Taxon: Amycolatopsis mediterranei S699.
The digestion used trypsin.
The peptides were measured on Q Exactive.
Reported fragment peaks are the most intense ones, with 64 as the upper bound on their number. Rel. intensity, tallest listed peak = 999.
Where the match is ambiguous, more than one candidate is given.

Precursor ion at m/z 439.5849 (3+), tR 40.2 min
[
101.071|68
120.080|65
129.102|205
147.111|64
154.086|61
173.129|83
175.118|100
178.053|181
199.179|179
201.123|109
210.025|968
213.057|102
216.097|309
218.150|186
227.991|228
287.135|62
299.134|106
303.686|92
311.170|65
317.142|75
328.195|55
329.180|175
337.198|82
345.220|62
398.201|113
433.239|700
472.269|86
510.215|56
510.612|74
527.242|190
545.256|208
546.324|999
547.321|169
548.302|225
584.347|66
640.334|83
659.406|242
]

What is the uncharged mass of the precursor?
The neutral mass is 1315.733 Da, from (m/z − 1.00728) × 3.

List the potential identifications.
SQTVEIIISQAK
Conf.: 99%

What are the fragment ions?
101.071 = immonium Q, 129.102 = y1-18, 147.111 = y1, 201.123 = y2-17, 216.097 = b2, 218.150 = y2, 287.135 = internal-SQA, 299.134 = b3-18, 317.142 = b3, 328.195 = y3-18, 329.180 = y3-17, 398.201 = b4-18, 433.239 = y4, 527.242 = b5-18, 545.256 = b5, 546.324 = y5, 640.334 = b6-18, 659.406 = y6